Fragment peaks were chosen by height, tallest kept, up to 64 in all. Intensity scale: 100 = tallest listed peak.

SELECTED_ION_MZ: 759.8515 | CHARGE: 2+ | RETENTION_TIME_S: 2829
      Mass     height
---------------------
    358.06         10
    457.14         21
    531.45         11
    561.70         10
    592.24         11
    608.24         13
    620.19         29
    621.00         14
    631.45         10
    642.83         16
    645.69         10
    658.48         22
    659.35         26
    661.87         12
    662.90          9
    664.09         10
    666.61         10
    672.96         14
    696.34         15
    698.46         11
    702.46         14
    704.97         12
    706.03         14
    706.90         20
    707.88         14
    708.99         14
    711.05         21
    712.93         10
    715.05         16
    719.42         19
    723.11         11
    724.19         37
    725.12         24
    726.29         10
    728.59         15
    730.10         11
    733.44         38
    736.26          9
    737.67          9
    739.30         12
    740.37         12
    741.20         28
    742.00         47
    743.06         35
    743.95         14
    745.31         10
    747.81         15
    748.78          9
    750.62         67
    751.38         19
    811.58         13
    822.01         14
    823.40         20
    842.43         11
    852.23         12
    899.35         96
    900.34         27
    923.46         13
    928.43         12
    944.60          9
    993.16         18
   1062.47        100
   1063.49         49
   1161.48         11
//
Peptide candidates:
1. LDEVYGSFEASSSK (probable, 90%)
Modified residues: none
Chemical formula: C66H99N15O26
Calculated mass: 1517.6886 Da
Error: -0.1 ppm
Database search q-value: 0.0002
Precursor neutral mass: 1517.688 Da
Stretches of unproven order: L1-E3, S7-F8, E9-K14
What each peak is: 608.24 y6; 842.43 y8; 899.35 y9; 1062.47 y10; 1161.48 y11; 358.06 b3; 457.14 b4; 620.19 b5; 659.35 b6-H2O; 592.24 a5; 750.62 prec-H2O(2+); 621.00 b5 isotope; 900.34 y9 isotope; 1063.49 y10 isotope

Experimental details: Cleavage enzyme: trypsin. Acquired with CID fragmentation. Fragment m/z values are accurate only to about 0.5.